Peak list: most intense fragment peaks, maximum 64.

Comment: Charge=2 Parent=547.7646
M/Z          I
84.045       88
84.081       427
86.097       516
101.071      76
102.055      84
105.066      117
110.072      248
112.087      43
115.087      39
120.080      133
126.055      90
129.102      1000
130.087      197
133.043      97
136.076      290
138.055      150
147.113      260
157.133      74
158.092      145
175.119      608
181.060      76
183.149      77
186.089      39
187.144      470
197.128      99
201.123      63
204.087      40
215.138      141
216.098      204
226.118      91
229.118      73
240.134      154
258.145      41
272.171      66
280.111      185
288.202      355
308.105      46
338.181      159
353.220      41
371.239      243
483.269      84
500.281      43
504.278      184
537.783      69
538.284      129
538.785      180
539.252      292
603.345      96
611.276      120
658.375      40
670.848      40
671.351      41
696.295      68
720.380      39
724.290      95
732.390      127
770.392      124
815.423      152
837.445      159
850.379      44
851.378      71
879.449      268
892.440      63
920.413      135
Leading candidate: SQM[Oxidation]EVTDLR [more likely than not]; C[Carbamidomethyl]FMREPVR [less likely]
The evidence is split between these peptides.
Fragment assignments under the best match:
ion	m/z
Imm-E-H2O	84.05
Imm-L/I	86.10
Imm-Q	101.07
Imm-E	102.06
Imm-R-NH3	112.09
y1-NH3+	158.09
y1+	175.12
b2+	216.10
y2+	288.20
y4+	504.28
prec-NH3++	539.25
y5+	603.35
y6+	732.39
y7-CH4SO+	815.42
b8+	920.41

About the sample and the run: The sample was taken from Nasonia vitripennis. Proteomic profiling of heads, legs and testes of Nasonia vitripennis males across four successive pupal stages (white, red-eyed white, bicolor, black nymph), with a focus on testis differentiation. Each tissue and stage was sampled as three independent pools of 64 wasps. enzyme=trypsin. The mass spectrometer was Q Exactive HF.